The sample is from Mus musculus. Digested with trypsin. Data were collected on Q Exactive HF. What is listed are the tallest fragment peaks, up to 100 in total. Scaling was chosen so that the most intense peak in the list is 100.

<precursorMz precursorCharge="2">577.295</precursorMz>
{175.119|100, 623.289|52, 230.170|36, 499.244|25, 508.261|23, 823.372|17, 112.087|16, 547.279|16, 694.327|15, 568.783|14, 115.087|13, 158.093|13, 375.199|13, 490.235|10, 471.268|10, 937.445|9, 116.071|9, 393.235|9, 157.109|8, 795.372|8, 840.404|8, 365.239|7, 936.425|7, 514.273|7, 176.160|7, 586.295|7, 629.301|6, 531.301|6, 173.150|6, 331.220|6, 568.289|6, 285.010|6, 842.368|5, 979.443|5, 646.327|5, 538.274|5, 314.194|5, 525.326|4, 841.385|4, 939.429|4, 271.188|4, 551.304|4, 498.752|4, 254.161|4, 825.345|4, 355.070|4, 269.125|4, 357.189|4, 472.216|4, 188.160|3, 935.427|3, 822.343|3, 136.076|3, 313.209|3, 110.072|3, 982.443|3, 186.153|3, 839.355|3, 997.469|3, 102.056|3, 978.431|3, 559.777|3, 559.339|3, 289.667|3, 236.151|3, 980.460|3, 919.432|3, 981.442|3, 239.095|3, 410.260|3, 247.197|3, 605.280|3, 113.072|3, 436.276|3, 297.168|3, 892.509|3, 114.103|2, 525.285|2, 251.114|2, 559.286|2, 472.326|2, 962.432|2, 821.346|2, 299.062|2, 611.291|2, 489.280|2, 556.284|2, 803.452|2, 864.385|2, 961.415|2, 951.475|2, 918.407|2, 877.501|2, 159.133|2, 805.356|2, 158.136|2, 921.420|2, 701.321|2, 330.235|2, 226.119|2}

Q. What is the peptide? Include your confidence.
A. [TMT6plex]-YDDAERR
Confidence: 98%

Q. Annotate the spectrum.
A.
imm. E: 102.056
imm. R-NH3: 112.087
imm. Y: 136.076
y1-H2O: 157.109
y1-NH3: 158.093
y1: 175.119
intact tag: 230.170
y2-H2O: 313.209
y2-NH3: 314.194
y2: 331.220
internal AER: 357.189
a1: 365.239
b1: 393.235
internal DAER: 472.216
b6^2+: 490.235
b2: 508.261
y4-NH3: 514.273
y4: 531.301
parent-H2O^2+: 568.289
parent-NH3^2+: 568.783
b3-H2O: 605.280
b3: 623.289
y5-NH3: 629.301
y5: 646.327
b4: 694.327
a5: 795.372
b5-H2O: 805.356
b5: 823.372

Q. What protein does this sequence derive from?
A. Elongation factor 1-delta (Eef1d, P57776), residues 18 to 24.

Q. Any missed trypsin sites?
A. 1 missed: after R6.